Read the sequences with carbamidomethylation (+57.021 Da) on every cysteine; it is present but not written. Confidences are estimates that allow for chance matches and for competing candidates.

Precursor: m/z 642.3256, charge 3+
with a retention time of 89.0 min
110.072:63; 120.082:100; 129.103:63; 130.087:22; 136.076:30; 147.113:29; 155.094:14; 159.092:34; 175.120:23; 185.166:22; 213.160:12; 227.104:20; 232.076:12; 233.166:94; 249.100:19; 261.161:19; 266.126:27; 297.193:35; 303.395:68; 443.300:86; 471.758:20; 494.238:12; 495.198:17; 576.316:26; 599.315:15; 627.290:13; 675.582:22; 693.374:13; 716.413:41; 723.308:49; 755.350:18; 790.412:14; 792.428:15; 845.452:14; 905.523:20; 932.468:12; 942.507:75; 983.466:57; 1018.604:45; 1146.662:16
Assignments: y_1 = 147.11, y_4 = 443.30, y_6 = 716.41, y_7 = 845.45, y_8 = 942.51, y_8++ = 471.76, b_2 = 261.16, b_5 = 627.29, b_6 = 755.35, b_8 = 983.47, y_1-H2O = 129.10, y_1-NH3 = 130.09, a_2 = 233.17, internal PE = 227.10, internal HQ = 266.13, internal PAK = 297.19, internal DHQL = 494.24, internal NDHQ = 495.20, H immonium = 110.07, F immonium = 120.08, W immonium = 159.09
Best hit: FINDHQLDPESWPAKK
Confidence in the match: 99%
Lower-ranked matches: -
Monoisotopic mass: 1923.9479 Da | Precursor mass error: +3.7 ppm | Source protein: NADH dehydrogenase [ubiquinone] 1 alpha subcomplex assembly factor 4 (NdufAF4, Q9VH39) | Residues: 134-149 | Neutral mass: 1923.955 Da | Residues whose order the peaks leave open: F1-I2, N3-H5, L7-D8, S11-W12, P13-K15

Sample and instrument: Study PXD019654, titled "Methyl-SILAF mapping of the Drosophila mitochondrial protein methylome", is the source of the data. Sampled organism(s): Drosophila melanogaster. Digestion of the proteins employed trypsin. Fragmentation used: HCD.